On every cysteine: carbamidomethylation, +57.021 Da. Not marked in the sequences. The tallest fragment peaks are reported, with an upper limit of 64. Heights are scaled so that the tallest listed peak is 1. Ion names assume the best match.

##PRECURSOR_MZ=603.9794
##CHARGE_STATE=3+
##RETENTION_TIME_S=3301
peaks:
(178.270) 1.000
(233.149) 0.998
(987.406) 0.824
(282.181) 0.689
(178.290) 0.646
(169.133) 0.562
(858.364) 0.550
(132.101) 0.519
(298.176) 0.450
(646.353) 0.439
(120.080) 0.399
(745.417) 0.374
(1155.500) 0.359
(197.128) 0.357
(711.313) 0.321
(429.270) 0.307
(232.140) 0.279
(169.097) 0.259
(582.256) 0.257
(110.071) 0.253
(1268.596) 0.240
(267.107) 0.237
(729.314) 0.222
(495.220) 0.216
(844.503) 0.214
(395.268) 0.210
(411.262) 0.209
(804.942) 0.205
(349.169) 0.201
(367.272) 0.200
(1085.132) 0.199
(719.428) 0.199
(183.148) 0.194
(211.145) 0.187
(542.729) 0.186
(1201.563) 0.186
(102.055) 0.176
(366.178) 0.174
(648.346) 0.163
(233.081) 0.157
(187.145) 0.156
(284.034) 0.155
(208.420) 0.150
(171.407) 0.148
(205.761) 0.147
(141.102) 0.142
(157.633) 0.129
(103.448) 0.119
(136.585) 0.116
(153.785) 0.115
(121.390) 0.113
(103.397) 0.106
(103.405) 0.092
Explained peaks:
* 132.101 = y1 +L
* 233.149 = y2 +T
* 429.270 = y4 +PV
* 366.178 = b3 +VEH
* 495.220 = b4 +E
* 582.256 = b5 +S
* 729.314 = b6 +F
* 858.364 = b7 +E
* 987.406 = b8 +E
* 542.729 = b9^2+ +P
* 1155.500 = b10 +A
* 1268.596 = b11 +L
* 411.262 = y4-H2O
* 711.313 = b6-H2O
* 282.181 = int. PAL
* 298.176 = int. PVT
* 395.268 = int. PALI
* 102.055 = imm E
* 110.071 = imm H
* 120.080 = imm F
Proposed sequence: VEHESFEEPALIPVTL
Estimated probability: 99%
Mods: none
Formula: C83H128N18O27
Share of listed intensity explained: 49%
Bond coverage: 12 of 15
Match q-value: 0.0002
Protein: Nectin-2 (NECTIN2, Q92692)
Residues: 240-255
Organism: Homo sapiens
Stretches of unproven order: V1-H3, P13-V14

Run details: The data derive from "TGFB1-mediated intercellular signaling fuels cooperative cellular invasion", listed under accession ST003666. Sample from Homo sapiens. The sample: material: conditioned medium; strain: follower subpopulation. The protease used was trypsin. Mass spectrometer Thermo Orbitrap Fusion Lumos Tribrid, fragmentation HCD.